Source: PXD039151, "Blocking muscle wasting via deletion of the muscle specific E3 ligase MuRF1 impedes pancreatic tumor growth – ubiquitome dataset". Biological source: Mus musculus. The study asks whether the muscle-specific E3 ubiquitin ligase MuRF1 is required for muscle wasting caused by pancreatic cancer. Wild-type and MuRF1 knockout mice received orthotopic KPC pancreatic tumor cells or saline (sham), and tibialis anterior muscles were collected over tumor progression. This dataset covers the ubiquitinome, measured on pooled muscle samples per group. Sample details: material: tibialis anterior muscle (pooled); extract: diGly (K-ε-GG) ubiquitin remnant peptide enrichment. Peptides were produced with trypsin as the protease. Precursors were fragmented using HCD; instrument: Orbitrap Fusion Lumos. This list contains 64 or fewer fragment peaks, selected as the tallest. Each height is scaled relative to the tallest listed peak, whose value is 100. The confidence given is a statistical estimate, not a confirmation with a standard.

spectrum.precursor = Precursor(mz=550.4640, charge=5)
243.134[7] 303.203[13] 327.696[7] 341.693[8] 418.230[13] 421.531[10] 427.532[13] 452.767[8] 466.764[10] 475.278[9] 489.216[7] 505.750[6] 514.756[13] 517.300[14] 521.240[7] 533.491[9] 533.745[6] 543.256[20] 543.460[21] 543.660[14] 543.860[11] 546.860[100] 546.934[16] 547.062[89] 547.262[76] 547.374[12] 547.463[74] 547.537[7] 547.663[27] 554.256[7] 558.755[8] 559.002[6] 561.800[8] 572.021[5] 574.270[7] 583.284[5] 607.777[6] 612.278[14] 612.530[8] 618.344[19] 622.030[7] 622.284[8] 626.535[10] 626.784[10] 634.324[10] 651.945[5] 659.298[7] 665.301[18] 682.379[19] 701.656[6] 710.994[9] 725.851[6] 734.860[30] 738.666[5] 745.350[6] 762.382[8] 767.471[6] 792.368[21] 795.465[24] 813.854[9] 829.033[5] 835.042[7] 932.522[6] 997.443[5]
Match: LRQFHLHW[+3.9949]GSSDDHGSEHTVDGVK
Posterior probability: 90%
Could also be: none close
Precursor error: +1.3 ppm
Matched intensity: 69%
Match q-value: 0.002
Order not shown by the fragments: L1-H5, G9-D12, G15-S16, V23-K24
Fragment assignments:
546.860	precursor-H2O^5
547.062	precursor-NH3^5
547.262	precursor-NH3^5 M+1
547.463	precursor-NH3^5 M+2
734.860	b12++
547.663	precursor-NH3^5 M+3
795.465	b6+
792.368	b13++
682.379	b5+
618.344	y6+
665.301	b17+++
517.300	y5+
514.756	y10++
427.532	y12+++
418.230	y4+
303.203	y3+
466.764	b7++
710.994	b18+++
813.854	y16++
622.284	b16+++
341.693	b5++
561.800	b8++
835.042	b22+++
574.270	b14+++
767.471	a6+
725.851	b12-H2O++
505.750	y10-H2O++
932.522	b7+
651.945	y18+++
583.284	y11++
997.443	b17++